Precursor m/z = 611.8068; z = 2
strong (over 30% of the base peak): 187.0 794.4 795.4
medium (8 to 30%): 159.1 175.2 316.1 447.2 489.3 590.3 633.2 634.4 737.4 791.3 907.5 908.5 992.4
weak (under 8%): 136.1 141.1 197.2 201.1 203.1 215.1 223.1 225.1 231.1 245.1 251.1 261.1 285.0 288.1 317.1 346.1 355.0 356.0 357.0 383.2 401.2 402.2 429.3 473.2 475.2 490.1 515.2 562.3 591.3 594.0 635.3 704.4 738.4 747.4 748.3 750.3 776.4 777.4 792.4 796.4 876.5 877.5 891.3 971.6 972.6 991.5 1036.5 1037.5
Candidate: GEEIGFTSGGIR
Confidence: 0.99
Also possible: none in contention
Modified residues: none; Chemical formula: C52H83N15O19; Calculated mass: 1221.5990 Da; Precursor mass error: +0.1 ppm; Cleavages seen: 8 of 11; Taxon: Trichodesmium erythraeum
Fragment ions: 175.2 = y(1)+; 402.2 = y(4)+; 489.3 = y(5)+; 590.3 = y(6)+; 737.4 = y(7)+; 794.4 = y(8)+; 907.5 = y(9)+; 1036.5 = y(10)+; 187.0 = b(2)+; 316.1 = b(3)+; 429.3 = b(4)+; 633.2 = b(6)+; 776.4 = y(8)-H2O+; 159.1 = a(2)+; 401.2 = a(4)+; 490.1 = y(5)+ 13C; 591.3 = y(6)+ 13C; 738.4 = y(7)+ 13C; 795.4 = y(8)+ 13C; 908.5 = y(9)+ 13C

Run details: The sample derives from Trichodesmium erythraeum IMS101. Sample details: strain: IMS101. The proteins had been digested by trypsin. MS used: Orbitrap Fusion. MS2 resolution: low (0.5 m/z tolerance).